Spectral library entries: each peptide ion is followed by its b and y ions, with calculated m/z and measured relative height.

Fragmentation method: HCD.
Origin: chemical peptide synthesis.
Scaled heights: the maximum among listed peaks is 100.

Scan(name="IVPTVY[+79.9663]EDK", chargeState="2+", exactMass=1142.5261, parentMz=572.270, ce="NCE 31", peaks=[(466.194, 100, "y7++"), (931.381, 53, "y7"), (834.328, 27, "y6"), (733.280, 20, "y5"), (213.160, 13, "b2"), (634.212, 11, "y4"), (262.140, 6, "y2"), (147.113, 3, "y1"), (391.182, 2, "y3")])

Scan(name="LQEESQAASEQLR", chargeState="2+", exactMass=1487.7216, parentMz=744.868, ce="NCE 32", peaks=[(1247.586, 100, "y11"), (989.501, 58, "y9"), (242.150, 54, "b2"), (774.410, 54, "y7"), (703.373, 44, "y6"), (1118.544, 41, "y10"), (632.336, 31, "y5"), (902.469, 25, "y8"), (371.193, 17, "b3"), (416.262, 11, "y3"), (175.119, 10, "y1"), (545.304, 7, "y4"), (500.235, 6, "b4"), (288.203, 4, "y2"), (587.267, 4, "b5")])

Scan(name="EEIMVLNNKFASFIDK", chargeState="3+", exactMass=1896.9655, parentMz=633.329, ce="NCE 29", peaks=[(763.905, 100, "y13++"), (648.851, 93, "y11++"), (698.385, 90, "y12++"), (259.092, 37, "b2"), (820.447, 36, "y14++"), (592.309, 31, "y10++"), (827.430, 27, "y7"), (262.140, 22, "y2"), (680.361, 15, "y6"), (609.324, 14, "y5"), (147.113, 12, "y1"), (955.525, 10, "y8"), (1183.611, 9, "y10"), (372.177, 8, "b3"), (535.287, 5, "y9++"), (375.224, 4, "y3"), (1069.568, 4, "y9")])

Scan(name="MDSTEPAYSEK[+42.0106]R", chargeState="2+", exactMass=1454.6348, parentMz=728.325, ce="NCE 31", peaks=[(892.452, 100, "y7"), (247.075, 11, "b2"), (561.299, 10, "y4"), (446.730, 9, "y7++"), (724.362, 9, "y5"), (1021.495, 9, "y8"), (795.400, 6, "y6"), (345.224, 5, "y2"), (1122.543, 5, "y9"), (1209.575, 5, "y10"), (334.107, 4, "b3"), (175.119, 3, "y1"), (1324.602, 3, "y11"), (474.267, 2, "y3"), (564.197, 1, "b5")])

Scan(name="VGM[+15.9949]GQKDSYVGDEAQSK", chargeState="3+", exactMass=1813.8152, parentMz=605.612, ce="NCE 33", peaks=[(734.332, 100, "y7"), (833.400, 23, "y8"), (433.241, 22, "y4"), (562.283, 21, "y5"), (982.430, 21, "b9"), (234.145, 17, "y2"), (677.310, 14, "y6"), (819.367, 14, "b8"), (362.203, 11, "y3"), (157.097, 10, "b2"), (858.381, 8, "y16++"), (304.133, 6, "b3"), (489.213, 6, "b5"), (410.187, 5, "b8++"), (417.204, 5, "y8++"), (756.352, 5, "y14++"), (147.113, 4, "y1"), (491.719, 4, "b9++"), (732.334, 4, "b7"), (1198.522, 3, "y11"), (366.671, 2, "b7++"), (367.669, 2, "y7++"), (617.308, 2, "b6"), (663.812, 2, "y12++"), (829.870, 2, "y15++"), (996.463, 2, "y9"), (1083.495, 2, "y10"), (361.154, 1, "b4"), (541.253, 1, "b10++")])

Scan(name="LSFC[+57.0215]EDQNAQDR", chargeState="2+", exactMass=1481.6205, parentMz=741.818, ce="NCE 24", peaks=[(641.759, 100, "y10++"), (975.413, 57, "y8"), (846.370, 48, "y7"), (1135.443, 45, "y9"), (568.225, 35, "y9++"), (603.284, 29, "y5"), (731.343, 23, "y6"), (685.276, 22, "y11++"), (489.242, 21, "y4"), (418.204, 20, "y3"), (290.146, 15, "y2"), (1282.512, 12, "y10"), (508.222, 10, "b4"), (175.119, 8, "y1"), (201.123, 8, "b2"), (637.265, 8, "b5"), (752.292, 8, "b6"), (880.351, 7, "b7"), (1065.431, 7, "b9"), (1369.544, 5, "y11"), (994.393, 4, "b8"), (1193.489, 4, "b10"), (348.192, 2, "b3"), (1308.516, 1, "b11")])

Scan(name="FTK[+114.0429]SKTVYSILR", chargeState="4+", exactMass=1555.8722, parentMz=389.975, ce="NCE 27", peaks=[(288.203, 100, "y2"), (488.319, 86, "y4"), (401.287, 39, "y3"), (175.119, 23, "y1"), (651.382, 13, "y5"), (249.123, 11, "b2"), (453.756, 8, "b7++"), (807.436, 5, "b6"), (201.147, 4, "y3++"), (906.504, 4, "b7"), (244.663, 3, "y4++"), (404.222, 3, "b6++"), (706.388, 3, "b5"), (326.195, 2, "y5++"), (535.287, 2, "b8++"), (578.803, 2, "b9++"), (144.605, 1, "y2++")])